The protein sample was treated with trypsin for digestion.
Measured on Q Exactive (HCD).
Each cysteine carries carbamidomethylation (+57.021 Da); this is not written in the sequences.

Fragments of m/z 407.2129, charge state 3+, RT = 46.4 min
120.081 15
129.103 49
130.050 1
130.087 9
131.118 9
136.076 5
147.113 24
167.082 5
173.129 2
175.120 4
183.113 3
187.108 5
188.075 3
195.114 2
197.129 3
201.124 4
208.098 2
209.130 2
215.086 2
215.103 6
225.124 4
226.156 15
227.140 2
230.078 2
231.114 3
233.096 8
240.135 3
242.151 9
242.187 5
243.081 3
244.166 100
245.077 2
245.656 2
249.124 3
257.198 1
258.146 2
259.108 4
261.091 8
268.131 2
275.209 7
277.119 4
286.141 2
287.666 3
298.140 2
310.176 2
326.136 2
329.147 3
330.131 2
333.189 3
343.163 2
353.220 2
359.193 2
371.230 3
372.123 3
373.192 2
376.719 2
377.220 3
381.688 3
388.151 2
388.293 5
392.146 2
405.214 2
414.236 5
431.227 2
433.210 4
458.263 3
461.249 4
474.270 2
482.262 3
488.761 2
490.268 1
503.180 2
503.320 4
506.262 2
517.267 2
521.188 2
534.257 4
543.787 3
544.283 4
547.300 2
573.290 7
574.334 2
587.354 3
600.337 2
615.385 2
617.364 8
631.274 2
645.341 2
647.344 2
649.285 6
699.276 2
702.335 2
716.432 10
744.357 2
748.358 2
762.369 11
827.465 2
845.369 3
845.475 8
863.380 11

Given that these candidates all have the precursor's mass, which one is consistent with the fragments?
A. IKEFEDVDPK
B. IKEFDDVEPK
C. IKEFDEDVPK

A (IKEFEDVDPK). The b and y ion matches total 12 for A, 7 for B and 8 for C.

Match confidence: 0.99
Assigned peaks:
ion	m/z
immonium F	120.081
y1-H2O	129.103
y1-NH3	130.087
y1	147.113
y2-H2O	226.156
y2-NH3	227.140
b2	242.187
y2	244.166
internal DVD	330.131
b3-H2O	353.220
y3	359.193
b3	371.230
b6²⁺	381.688
internal FED	392.146
internal KEF	405.214
b7²⁺	431.227
y4	458.263
internal EFED	521.188
internal KEFE	534.257
y5	573.290
b5	647.344
y6	702.335
b6-H2O	744.357
b6	762.369